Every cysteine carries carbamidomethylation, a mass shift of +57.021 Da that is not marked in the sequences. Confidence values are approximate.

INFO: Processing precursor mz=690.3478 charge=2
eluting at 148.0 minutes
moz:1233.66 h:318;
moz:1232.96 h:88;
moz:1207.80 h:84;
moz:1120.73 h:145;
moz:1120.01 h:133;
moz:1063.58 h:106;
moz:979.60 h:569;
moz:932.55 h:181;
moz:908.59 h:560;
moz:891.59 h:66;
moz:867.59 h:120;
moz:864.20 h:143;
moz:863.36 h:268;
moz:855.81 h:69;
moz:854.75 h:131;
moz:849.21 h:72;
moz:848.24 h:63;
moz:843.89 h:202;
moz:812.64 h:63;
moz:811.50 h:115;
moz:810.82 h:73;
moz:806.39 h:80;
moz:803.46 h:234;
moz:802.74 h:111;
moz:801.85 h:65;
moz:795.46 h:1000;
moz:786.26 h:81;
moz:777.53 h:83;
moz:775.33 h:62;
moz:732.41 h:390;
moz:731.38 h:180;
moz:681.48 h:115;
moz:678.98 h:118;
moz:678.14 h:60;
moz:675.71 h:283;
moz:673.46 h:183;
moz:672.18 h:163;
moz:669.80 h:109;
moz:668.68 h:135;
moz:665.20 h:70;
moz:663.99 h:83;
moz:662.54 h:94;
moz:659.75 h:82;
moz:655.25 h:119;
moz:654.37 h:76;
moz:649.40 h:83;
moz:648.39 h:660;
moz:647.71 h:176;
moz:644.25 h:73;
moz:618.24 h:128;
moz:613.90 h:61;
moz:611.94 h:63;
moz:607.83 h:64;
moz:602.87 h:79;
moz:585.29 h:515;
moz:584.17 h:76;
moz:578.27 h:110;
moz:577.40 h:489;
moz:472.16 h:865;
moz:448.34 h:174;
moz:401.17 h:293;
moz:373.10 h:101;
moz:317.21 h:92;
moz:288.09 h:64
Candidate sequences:
* [+43.0058]-EDIALFAEMGLK [90%]
Calculated monoisotopic mass: 1378.6803 Da
Error: +0.6 ppm
Organism: Bacillus subtilis
Precursor neutral mass: 1378.681 Da
Order not fixed by the main ion series: G10-L11
Annotated peaks:
288.09 → b2
317.21 → y3
401.17 → b3
448.34 → y4
472.16 → b4
577.40 → y5
578.27 → y5 isotope
585.29 → b5
648.39 → y6
649.40 → y6 isotope
681.48 → parent-H2O++
732.41 → b6
795.46 → y7
803.46 → b7
891.59 → y8-NH3
908.59 → y8
932.55 → b8
979.60 → y9
1063.58 → b9
1207.80 → y11
1233.66 → b11

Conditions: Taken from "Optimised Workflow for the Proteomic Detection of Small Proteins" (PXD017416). The sample was taken from Bacillus subtilis subsp. subtilis str. 168. Sample details: strain: 168 trp+; material: cells; extract: Lys-C digest; method: LTQ Orbitrap Elite, CID. Fragmentation technique: CID. Fragments were measured at unit resolution, so match them within 0.5 m/z.